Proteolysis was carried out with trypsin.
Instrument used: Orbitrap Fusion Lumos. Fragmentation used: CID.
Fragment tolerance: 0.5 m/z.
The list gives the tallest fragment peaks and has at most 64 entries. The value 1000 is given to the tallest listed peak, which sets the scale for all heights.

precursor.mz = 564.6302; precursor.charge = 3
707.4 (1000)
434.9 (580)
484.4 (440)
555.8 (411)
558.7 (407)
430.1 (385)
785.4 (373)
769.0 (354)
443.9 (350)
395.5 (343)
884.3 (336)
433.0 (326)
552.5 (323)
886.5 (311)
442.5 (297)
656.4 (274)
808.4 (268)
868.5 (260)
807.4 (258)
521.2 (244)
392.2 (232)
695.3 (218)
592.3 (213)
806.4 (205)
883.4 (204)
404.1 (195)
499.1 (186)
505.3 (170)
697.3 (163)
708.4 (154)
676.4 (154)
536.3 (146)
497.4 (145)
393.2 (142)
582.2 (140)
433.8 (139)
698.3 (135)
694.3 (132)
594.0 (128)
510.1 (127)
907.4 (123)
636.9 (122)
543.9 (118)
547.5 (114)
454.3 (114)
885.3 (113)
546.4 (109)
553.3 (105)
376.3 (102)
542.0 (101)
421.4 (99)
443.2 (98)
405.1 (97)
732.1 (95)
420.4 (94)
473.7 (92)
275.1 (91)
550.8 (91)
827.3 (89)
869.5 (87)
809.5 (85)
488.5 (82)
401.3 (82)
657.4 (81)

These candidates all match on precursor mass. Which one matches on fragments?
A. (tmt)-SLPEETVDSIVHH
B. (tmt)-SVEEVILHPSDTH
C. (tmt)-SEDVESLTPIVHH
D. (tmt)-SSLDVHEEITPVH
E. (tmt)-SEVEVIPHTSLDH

Choose A, (tmt)-SLPEETVDSIVHH. The number of matched b and y ions is 13 for A, 6 for B, 3 for C, 6 for D and 5 for E.

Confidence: 99%
Interpreted peaks: 392.2 [y3+] | 505.3 [y4+] | 592.3 [y5+] | 707.4 [y6+] | 806.4 [y7+] | 907.4 [y8+] | 454.3 [y8++] | 656.4 [b4+] | 785.4 [b5+] | 886.5 [b6+] | 443.9 [b6++] | 550.8 [b8++] | 769.0 [b12++] | 275.1 [y2-H2O+] | 868.5 [b6-H2O+] | 434.9 [b6-H2O++] | 484.4 [b7-H2O++] | 558.7 [precursor-H2O+++] | 657.4 [b4+ iso1] | 708.4 [y6+ iso1] | 869.5 [b6-H2O+ iso1]